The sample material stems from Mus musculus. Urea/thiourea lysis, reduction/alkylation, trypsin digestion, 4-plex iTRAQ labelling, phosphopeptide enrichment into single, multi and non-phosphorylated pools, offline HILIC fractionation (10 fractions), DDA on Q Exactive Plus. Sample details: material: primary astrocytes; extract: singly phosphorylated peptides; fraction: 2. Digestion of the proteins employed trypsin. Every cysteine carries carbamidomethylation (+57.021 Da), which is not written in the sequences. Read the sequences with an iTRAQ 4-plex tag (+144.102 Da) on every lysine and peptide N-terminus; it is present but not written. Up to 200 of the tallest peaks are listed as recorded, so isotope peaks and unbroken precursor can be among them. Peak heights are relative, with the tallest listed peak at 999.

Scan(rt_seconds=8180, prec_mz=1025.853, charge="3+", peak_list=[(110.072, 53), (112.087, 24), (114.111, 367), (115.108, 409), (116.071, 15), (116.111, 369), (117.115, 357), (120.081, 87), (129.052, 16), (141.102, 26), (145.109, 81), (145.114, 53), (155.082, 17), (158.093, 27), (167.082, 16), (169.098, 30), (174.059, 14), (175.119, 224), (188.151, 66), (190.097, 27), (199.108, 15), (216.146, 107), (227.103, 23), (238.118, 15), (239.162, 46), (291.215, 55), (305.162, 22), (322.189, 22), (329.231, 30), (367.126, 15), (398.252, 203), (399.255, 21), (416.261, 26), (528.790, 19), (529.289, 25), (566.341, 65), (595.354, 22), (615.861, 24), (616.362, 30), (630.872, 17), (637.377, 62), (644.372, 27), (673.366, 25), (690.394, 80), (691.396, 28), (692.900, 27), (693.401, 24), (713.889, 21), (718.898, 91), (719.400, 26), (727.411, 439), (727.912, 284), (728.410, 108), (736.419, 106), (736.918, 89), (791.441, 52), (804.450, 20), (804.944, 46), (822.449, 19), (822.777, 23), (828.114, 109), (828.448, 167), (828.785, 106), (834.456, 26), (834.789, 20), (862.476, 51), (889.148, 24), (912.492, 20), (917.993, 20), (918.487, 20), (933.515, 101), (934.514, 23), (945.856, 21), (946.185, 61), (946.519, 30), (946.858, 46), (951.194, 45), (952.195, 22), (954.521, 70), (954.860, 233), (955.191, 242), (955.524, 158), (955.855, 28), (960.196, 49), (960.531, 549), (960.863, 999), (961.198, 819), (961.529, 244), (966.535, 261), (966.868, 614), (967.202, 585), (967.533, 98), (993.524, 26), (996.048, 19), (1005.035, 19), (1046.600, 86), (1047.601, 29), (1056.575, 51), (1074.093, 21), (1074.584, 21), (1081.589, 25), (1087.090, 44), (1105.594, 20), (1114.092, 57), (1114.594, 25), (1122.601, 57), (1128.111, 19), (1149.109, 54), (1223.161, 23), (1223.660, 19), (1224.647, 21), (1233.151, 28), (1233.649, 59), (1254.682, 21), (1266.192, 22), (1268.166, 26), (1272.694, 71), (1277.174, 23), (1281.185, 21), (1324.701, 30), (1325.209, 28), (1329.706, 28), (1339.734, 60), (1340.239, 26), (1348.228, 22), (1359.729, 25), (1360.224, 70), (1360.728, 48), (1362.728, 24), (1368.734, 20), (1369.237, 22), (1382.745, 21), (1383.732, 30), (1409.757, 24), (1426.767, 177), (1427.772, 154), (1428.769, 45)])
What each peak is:
112.09	immonium R-NH3
114.11	tag reporter
115.11	tag reporter
116.11	tag reporter
117.12	tag reporter
120.08	immonium F
145.11	intact tag
158.09	y1-NH3
175.12	y1
188.15	a1
216.15	b1
305.16	y2-NH3
322.19	y2
329.23	b2
398.25	b3-H3PO4
399.26	b3-H3PO4 isotope
566.34	b5-H3PO4
615.86	b11-H3PO4^2
616.36	b11-H3PO4^2 isotope
637.38	b6-H3PO4
644.37	b12-H3PO4^2
673.37	y6-NH3
690.39	y6
691.40	y6 isotope
692.90	b13-H3PO4^2
693.40	b13-H3PO4^2 isotope
713.89	y14^2
791.44	y7
862.48	y8
933.52	y9
934.51	y9 isotope
1046.60	y10
1047.60	y10 isotope
1254.68	y12-H2O
1272.69	y12
1329.71	y13
1426.77	y14
1427.77	y14 isotope
1428.77	y14 2nd isotope
Top candidate: ALS[+79.9663]PAAPRPSRGPS[+79.9663]PGPELAATPASIFR
Est. probability: 0.99
Elemental formula: C127[13C]3H213N38[15N]O43P2
Explained intensity: 30%
Bond coverage: 12 of 27
Species: Mus musculus
Neutral mass: 3074.537 Da